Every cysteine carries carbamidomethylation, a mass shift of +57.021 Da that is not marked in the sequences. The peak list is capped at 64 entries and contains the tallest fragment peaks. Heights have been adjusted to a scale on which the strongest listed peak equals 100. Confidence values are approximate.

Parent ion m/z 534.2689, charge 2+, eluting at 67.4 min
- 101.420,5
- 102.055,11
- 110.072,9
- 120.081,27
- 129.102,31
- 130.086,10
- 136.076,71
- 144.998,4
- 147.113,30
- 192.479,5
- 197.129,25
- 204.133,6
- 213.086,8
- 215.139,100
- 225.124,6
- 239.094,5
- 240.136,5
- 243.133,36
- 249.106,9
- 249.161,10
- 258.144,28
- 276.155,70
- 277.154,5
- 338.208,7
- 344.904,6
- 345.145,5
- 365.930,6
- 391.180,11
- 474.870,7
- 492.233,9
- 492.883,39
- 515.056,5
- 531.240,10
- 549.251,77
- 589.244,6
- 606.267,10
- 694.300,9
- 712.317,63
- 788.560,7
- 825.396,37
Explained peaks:
102.055,a_1
129.102,y_1-H2O
130.086,y_1-NH3
136.076,imm Y
147.113,y_1
215.139,a_2
225.124,b_2-H2O
243.133,b_2
249.161,LY-CO internal
258.144,y_2-H2O
276.155,y_2
277.154,LY internal
338.208,b_3-H2O
391.180,y_3
492.233,y_4
531.240,y_5-H2O
549.251,y_5
694.300,y_6-H2O
712.317,y_6
825.396,y_7
Best match: EILYGTN[Deamidated]EK
Conf.: 0.99
PTMs: deamidation on N7
Calculated mass: 1066.5183 Da
Intensity explained: 76%
Backbone bonds with an ion: 7 of 8
Protein: Calcium-binding protein 39 (CAB39, Q9Y376)
Species: Homo sapiens
Stretches of unproven order: E1-I2

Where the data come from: organism=Homo sapiens. Sample conditions: material: colorectal tissue, microdissected cells (FFPE); clinical group: normal mucosa. The digesting enzyme was trypsin. How were the ions fragmented? By HCD.